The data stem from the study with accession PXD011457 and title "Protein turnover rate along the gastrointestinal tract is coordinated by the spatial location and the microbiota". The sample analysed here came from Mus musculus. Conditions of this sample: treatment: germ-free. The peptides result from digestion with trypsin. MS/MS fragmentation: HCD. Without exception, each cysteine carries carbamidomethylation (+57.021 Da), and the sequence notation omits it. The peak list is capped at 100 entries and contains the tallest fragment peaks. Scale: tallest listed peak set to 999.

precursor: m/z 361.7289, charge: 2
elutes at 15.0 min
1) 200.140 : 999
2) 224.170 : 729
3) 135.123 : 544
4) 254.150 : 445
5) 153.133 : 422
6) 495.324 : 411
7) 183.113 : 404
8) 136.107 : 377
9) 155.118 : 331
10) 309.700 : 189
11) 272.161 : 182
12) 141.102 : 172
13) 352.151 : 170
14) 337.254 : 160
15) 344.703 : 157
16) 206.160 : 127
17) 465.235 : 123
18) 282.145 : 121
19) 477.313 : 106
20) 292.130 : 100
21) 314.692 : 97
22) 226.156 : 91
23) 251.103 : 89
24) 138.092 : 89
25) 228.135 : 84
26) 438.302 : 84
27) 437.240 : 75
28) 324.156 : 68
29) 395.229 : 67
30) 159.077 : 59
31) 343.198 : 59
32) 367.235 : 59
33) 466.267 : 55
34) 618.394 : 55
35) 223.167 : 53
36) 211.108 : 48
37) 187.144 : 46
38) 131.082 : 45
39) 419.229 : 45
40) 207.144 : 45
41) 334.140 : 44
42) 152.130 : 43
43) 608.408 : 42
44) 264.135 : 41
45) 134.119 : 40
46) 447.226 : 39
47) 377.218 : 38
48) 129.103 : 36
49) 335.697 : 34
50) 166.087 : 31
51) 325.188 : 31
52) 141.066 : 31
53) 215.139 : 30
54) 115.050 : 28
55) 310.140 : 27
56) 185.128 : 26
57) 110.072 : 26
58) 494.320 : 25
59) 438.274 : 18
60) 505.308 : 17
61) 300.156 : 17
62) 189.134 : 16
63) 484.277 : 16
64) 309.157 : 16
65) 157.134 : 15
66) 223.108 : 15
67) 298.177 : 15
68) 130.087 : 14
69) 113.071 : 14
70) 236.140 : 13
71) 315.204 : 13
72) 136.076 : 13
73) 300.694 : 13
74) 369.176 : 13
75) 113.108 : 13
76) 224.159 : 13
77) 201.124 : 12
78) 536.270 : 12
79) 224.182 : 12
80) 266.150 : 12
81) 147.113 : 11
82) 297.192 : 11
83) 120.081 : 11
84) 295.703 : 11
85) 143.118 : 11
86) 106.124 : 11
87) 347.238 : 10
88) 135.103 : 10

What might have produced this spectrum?
NLGTIAK(+6) 99%

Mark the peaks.
131.082 [GT-CO internal]; 135.123 [y_1-H2O]; 136.107 [y_1-NH3]; 141.066 [GT-H2O internal]; 153.133 [y_1]; 157.134 [IA-CO internal]; 159.077 [GT internal]; 185.128 [IA internal]; 187.144 [TI-CO internal]; 200.140 [a_2]; 206.160 [y_2-H2O]; 207.144 [y_2-NH3]; 211.108 [b_2-NH3]; 215.139 [TI internal]; 224.170 [y_2]; 228.135 [b_2]; 254.150 [LGT-H2O internal]; 272.161 [LGT internal]; 295.703 [y_6-H2O++]; 337.254 [y_3]; 343.198 [GTIA internal]; 369.176 [b_4-NH3]; 438.302 [y_4]; 477.313 [y_5-H2O]; 495.324 [y_5]; 608.408 [y_6]

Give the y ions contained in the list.
y1, y2, y3, y4, y5 and y6.

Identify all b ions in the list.
b2.

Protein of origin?
Heat shock protein HSP 90-alpha (Hsp90aa1, P07901), residues 106 to 112; it is shared, with other genes numbering 2.